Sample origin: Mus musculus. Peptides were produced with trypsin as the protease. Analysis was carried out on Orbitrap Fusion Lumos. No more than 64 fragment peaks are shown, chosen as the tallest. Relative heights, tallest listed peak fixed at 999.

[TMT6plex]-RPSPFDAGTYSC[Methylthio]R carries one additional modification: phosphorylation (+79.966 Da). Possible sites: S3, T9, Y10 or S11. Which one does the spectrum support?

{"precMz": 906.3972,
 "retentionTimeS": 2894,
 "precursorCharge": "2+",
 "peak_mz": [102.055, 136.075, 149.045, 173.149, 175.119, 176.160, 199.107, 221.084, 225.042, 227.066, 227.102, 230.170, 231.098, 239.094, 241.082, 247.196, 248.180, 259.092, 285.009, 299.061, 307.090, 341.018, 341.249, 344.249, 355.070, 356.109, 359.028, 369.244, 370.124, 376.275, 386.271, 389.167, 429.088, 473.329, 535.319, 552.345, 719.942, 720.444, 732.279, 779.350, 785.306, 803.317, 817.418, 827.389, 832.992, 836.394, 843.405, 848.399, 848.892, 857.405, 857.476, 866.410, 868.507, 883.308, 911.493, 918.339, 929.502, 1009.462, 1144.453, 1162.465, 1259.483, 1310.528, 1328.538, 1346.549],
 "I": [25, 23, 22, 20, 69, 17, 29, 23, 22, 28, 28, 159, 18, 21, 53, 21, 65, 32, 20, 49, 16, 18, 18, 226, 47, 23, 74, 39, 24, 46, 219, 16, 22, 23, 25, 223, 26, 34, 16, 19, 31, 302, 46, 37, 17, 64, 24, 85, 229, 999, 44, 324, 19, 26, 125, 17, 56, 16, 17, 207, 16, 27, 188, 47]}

Checked against y7 at 803.317, y8 at 918.339 and y10 at 1162.465: S3 fits, no fit for T9. A fit to y7 at 803.317, y8 at 918.339 and y10 at 1162.465 is obtained with S3 and not with Y10. Evidence: y7 at 803.317, y8 at 918.339 and y10 at 1162.465. Fits S3. Does not fit S11. The modification is placed on S3, which gives [TMT6plex]-RPS[Phospho]PFDAGTYSC[Methylthio]R.

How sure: very high, 99%
Annotation: 136.075 immonium Y, 175.119 y1, 230.170 whole tag, 307.090 y2-17, 386.271 b1, 552.345 b3-98, 732.279 y6, 785.306 y7-18, 803.317 y7, 857.405 parent-98^2, 911.493 b6-98, 918.339 y8, 1009.462 b6, 1144.453 y10-18, 1162.465 y10, 1328.538 y12-98